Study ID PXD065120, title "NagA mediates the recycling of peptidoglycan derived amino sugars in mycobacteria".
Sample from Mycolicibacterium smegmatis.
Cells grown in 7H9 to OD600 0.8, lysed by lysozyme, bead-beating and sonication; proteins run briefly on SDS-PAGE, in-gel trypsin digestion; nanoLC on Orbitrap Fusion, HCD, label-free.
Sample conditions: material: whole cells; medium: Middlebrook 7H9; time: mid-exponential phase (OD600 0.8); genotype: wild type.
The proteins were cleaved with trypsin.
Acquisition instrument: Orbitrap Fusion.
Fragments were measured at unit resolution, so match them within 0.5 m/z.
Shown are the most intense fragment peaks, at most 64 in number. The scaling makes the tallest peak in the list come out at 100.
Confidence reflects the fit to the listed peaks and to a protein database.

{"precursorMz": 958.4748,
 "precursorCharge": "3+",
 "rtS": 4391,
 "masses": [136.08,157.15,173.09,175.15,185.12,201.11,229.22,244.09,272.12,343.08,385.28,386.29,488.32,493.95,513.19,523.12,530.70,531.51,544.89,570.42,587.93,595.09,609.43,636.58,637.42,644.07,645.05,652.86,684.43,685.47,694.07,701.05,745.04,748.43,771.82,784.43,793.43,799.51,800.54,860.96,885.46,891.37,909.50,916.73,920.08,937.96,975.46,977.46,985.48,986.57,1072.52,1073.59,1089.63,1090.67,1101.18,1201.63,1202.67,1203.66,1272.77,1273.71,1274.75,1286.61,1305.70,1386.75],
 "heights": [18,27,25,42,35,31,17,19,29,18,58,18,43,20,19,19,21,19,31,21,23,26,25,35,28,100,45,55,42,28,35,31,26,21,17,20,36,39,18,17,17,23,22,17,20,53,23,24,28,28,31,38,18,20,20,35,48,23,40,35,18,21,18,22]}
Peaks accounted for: {"175.15": "y1", "385.28": "y3", "570.42": "y5", "684.43": "y6", "799.51": "y7", "985.48": "y8", "1072.52": "y9", "1201.63": "y10", "1272.77": "y11", "185.12": "b2", "975.46": "b8", "488.32": "b8(2+)", "544.89": "b9(2+)", "609.43": "b10(2+)", "652.86": "b11(2+)", "745.04": "b13(2+)", "1286.61": "b11-H2O", "272.12": "a3", "157.15": "a2 or y1-H2O", "386.29": "y3 M+1", "800.54": "y7 M+1", "1273.71": "y11 M+1"}
Best hit: IADRM[Oxidation]EENLESIALAESWDNGKPIR (confidence 99%)
Chemical formula: C122H197N35O43S; Calculated monoisotopic mass: 2872.4025 Da; Mass error: +0.0 ppm; Intensity explained: 39%; Bonds covered: 15 of 24; Order taken from the database: I1-A2, D3-N8, I12-A13, G21-K22, P23-I24